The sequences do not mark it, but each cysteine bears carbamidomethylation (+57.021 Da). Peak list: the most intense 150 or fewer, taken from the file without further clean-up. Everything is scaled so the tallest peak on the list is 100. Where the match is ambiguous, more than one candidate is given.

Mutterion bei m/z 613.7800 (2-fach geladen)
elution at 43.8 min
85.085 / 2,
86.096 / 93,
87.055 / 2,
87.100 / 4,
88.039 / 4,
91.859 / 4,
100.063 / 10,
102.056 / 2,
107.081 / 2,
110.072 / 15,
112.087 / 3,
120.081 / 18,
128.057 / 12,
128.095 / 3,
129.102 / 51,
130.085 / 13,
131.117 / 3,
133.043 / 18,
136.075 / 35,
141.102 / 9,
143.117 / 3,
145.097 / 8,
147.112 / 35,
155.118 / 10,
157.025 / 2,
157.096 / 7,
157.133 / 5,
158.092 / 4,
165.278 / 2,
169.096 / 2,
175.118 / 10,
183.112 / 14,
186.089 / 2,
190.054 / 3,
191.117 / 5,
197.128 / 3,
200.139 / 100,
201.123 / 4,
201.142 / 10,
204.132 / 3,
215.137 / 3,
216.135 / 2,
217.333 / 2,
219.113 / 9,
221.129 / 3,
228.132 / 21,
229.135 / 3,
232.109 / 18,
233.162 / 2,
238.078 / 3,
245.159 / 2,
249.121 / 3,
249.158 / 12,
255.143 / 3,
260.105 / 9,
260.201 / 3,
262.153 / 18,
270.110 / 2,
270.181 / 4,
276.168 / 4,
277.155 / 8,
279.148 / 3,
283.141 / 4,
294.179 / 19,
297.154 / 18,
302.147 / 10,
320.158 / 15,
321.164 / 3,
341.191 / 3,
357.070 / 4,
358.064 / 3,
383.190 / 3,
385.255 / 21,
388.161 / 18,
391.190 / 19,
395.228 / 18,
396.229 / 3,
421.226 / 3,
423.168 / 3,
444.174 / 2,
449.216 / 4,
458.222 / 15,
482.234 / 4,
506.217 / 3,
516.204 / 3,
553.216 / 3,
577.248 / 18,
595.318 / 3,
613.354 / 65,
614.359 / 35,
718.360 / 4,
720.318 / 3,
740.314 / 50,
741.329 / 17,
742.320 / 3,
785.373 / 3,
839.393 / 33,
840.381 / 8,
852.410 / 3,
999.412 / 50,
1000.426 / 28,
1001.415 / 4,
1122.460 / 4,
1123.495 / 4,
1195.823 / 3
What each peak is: 86.10 L/I immonium; 87.06 a1; 87.10 L/I immonium M+1; 88.04 D immonium; 102.06 E immonium; 112.09 R-NH3 immonium; 133.04 C(cam) immonium; 136.08 Y immonium; 158.09 y1-NH3; 175.12 y1; 200.14 a2; 201.14 a2 M+1; 228.13 b2; 229.14 b2 M+1; 232.11 internal-CV-CO; 260.11 internal-CV; 388.16 b3; 391.19 y3; 423.17 internal-CVY; 506.22 y4; 577.25 y5; 740.31 y6; 999.41 y8
Putative peptide: NICVYADESR
Assignment confidence: probable, 90%
Modified residues: only the fixed ones
Calculated mass: 1225.5397 Da
Share of listed intensity explained: 41%
Species: Saccharomyces cerevisiae
Neutral mass: 1225.545 Da
Residues whose order the peaks leave open: N1-I2, E8-S9

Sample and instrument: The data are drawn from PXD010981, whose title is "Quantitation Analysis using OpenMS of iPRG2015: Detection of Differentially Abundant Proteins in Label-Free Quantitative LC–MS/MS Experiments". Species: Saccharomyces cerevisiae. Sample details: strain: S288c (ATCC 204508); material: tryptic digest of whole cells with spiked-in protein digests; spike-in mixture: sample 1. Digestion was done with trypsin. Instrument: Q Exactive (fragmentation by HCD).